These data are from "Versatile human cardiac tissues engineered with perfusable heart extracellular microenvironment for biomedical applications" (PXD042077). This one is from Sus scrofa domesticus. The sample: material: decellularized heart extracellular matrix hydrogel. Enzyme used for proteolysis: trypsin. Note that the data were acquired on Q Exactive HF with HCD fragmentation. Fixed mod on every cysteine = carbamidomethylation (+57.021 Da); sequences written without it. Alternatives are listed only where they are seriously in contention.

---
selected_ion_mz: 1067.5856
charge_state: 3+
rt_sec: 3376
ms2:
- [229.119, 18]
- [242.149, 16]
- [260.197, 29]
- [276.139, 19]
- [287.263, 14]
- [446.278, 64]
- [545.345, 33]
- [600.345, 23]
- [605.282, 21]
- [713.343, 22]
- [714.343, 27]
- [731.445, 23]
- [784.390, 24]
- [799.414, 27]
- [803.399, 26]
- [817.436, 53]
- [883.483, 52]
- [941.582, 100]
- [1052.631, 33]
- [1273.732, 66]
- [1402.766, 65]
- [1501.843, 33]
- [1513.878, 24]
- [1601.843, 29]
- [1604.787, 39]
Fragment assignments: 260.197: y2 | 446.278: y3 | 545.345: y4 | 731.445: y6 | 941.582: y8 | 1273.732: y11 | 1402.766: y12 | 1501.843: y13 | 605.282: b6 | 817.436: b8 | 600.345: y10-NH3++ | 799.414: b8-H2O | 229.119: int. VE | 242.149: int. LQ
Ranked matches:
1. LSDTSTLVGDAVELQAVVEGFQPISVVWLK (confidence 0.90)
PTMs: none | Mass error: +10.4 ppm | Bond coverage: 10 of 29 | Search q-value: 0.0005 | Observed mass: 3199.735 Da | Order taken from the database: L1-T6, L7-V8, G9-V17, G20-Q22, P23-I24, S25-V26, L29-K30